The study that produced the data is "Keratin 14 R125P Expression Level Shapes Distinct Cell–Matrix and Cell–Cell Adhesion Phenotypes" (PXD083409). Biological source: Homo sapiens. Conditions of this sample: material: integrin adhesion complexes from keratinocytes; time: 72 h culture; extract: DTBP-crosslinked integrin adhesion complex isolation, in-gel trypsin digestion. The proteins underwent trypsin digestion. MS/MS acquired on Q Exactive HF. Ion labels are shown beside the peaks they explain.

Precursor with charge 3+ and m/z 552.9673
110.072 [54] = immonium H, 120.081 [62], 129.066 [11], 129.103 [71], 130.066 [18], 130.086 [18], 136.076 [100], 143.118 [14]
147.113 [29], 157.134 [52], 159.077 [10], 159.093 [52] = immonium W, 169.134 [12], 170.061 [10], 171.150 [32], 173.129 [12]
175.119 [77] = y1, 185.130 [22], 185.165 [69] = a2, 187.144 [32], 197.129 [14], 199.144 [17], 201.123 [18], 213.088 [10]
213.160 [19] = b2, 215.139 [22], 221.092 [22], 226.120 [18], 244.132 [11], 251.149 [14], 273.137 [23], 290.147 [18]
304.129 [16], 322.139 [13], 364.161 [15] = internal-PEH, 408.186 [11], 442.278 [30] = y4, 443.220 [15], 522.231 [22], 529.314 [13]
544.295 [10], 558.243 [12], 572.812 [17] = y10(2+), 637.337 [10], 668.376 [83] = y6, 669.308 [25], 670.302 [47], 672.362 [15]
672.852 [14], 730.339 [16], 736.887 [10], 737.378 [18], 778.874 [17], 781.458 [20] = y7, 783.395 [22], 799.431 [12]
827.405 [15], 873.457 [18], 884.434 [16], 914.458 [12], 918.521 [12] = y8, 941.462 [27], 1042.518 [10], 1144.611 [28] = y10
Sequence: LVNWPEHLPEPAVR
Confidence: 99%
Precursor error: +1.0 ppm | Matched intensity: 30% | Observed mass: 1655.880 Da | Residues whose order the peaks leave open: L1-V2, N3-W4, P5-E6, P9-E10, P11-V13